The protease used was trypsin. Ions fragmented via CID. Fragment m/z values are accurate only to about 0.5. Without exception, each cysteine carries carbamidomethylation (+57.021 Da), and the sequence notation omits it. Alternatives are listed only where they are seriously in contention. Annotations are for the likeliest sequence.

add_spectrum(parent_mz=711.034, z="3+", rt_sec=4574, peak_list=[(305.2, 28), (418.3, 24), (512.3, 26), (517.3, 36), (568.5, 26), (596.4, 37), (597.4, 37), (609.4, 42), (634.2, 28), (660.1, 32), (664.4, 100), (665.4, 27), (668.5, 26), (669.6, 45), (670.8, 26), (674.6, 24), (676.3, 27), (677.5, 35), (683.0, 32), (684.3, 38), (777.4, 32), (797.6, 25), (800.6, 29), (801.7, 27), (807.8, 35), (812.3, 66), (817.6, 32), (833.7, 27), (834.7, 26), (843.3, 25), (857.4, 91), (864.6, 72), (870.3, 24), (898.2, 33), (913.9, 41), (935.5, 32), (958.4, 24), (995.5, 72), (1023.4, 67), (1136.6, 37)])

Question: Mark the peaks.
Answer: 305.2 [y3], 418.3 [y4], 517.3 [y5], 664.4 [y6], 777.4 [y7], 864.6 [y8], 995.5 [y9], 683.0 [y13++], 1023.4 [b9], 512.3 [b9++], 1136.6 [b10], 634.2 [b11++], 807.8 [b14++], 857.4 [b15++], 913.9 [b16++], 665.4 [y6 13C]

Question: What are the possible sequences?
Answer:
#1 YNFDNLGQALMSLFVLASK	very high

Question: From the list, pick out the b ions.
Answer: b9, b10, b11, b14, b15 and b16.

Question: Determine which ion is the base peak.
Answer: m/z 664.4: y6, the last 6 residues (FVLASK), charge 1+.

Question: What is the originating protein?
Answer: Voltage-dependent T-type calcium channel subunit alpha-1G (Cacna1g, O54898, Rattus norvegicus), residues 1446 to 1464 (not unique: other genes encoding it, 5).

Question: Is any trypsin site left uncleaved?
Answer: The peptide contains none.